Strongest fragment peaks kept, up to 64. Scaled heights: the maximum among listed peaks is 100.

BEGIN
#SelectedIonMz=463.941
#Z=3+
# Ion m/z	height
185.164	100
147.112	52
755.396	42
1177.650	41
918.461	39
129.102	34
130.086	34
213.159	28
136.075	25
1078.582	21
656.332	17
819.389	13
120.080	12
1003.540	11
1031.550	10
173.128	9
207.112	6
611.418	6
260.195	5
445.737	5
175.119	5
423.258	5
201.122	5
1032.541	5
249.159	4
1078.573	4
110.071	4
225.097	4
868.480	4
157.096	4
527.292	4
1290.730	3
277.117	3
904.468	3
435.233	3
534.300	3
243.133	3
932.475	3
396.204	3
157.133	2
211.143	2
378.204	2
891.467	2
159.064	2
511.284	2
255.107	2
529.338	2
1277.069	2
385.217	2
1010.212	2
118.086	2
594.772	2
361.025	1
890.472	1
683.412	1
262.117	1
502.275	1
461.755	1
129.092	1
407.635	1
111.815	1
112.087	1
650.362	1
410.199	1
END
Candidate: VIVGVDRLDYIK, probability 99%
Mods: none
Bonds covered: 8 of 11
Protein match: Trehalose-6-phosphate synthase (DASC09_042690, A0AAV5QR85)
Residues whose order the peaks leave open: D6-D9
Ion assignments: imm R-NH3 (112.087) | y(1)-H2O (129.102) | y(1)-NH3 (130.086) | imm Y (136.075) | y(1) (147.112) | int. VG (157.096) | a(2) (185.164) | b(2) (213.159) | y(2) (260.195) | int. DRL (385.217) | y(3) (423.258) | y(7) 2+ (461.755) | y(8)-H2O 2+ (502.275) | y(8) 2+ (511.284) | y(9) (1078.582) | y(10) (1177.650) | y(11) (1290.730)

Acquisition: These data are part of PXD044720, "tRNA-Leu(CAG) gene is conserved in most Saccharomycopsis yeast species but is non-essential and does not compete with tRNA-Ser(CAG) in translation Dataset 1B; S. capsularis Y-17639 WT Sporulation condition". This sample is of Saccharomycopsis capsularis origin. Cells from YM agar (25 °C, 24 days) lysed and digested with LysC/trypsin using Preomics iST kit, with or without iST fractionation; C18 nanoLC, 60 or 180 min gradient, Q Exactive DDA top-12 HCD. Sample conditions: strain: Y-17639; genotype: wild type; material: cells; medium: YM agar; time: 24 days; condition: sporulation. enzyme=trypsin. For these measurements the instrument was Q Exactive. Processing: isotope clusters collapsed and converted to charge 1; other peaks left as measured.